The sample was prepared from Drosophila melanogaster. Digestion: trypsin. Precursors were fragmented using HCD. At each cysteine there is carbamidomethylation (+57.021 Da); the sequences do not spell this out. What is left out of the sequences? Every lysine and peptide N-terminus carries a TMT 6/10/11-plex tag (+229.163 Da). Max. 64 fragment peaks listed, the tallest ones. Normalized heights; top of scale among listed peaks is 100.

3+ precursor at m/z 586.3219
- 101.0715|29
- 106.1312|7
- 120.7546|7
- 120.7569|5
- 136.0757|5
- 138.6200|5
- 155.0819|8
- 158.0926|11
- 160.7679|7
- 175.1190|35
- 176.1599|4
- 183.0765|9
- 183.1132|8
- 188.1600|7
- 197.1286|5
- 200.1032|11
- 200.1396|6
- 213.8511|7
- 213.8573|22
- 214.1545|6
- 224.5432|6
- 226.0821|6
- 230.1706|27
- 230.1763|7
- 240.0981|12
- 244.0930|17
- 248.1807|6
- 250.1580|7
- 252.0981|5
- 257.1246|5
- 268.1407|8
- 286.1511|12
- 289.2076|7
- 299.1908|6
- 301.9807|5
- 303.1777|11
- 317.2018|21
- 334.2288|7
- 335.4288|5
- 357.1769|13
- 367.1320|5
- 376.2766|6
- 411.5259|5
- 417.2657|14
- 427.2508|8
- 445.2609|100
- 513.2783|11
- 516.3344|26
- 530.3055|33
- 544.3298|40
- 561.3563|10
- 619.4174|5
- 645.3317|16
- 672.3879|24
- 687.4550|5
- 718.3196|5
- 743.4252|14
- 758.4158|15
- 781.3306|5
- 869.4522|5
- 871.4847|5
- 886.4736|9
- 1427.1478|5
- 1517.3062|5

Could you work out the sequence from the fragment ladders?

The neutral mass of the precursor (m/z 586.3219, 3+) is 1755.944 Da.

We read the y series from the C-terminus, starting from water plus a proton (19.018):
y1 175.1190: +156.1012 = R
y2 303.1777: +128.0587 = Q
y4 530.3055: +227.1278 = a gap that fits A + R, or L/I + N, or Q + V (order open)
y5 645.3317: +115.0262 = D
y6 758.4158: +113.0841 = L/I
y7 886.4736: +128.0578 = Q
Step from the last y ion to MH+: 870.48 = a stretch of undetermined residues

Starting from a proton (1.007), the b series reads from the N-terminus:
b1 317.2018: +316.1945 = S with the terminal +229.16
b2 445.2609: +128.0591 = Q
b3 544.3298: +99.0689 = V
b4 672.3879: +128.0581 = Q
b5 743.4252: +71.0373 = A
b6 871.4847: +128.0595 = Q

Putting the steps together: SQVQAQQLD[gap 227.1278]QR. This is not a full sequence. Read L as L or I.

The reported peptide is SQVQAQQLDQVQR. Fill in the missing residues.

227.1278: QV, 227.127 by calculation
The peptide's calculated mass is 1755.943 Da.

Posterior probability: 99%
Fragment matches:
* 175.1190 = y1
* 303.1777 = y2
* 530.3055 = y4
* 645.3317 = y5
* 758.4158 = y6
* 886.4736 = y7
* 317.2018 = b1
* 445.2609 = b2
* 544.3298 = b3
* 672.3879 = b4
* 743.4252 = b5
* 871.4847 = b6
* 158.0926 = y1-NH3
* 286.1511 = y2-NH3
* 513.2783 = y4-NH3
* 869.4522 = y7-NH3
* 427.2508 = b2-H2O
* 289.2076 = a1
* 417.2657 = a2
* 516.3344 = a3
* 200.1032 = QA internal
* 244.0930 = DQ internal
* 257.1246 = QQ internal
* 357.1769 = QLD internal
* 101.0715 = imm Q
* 230.1706 = intact tag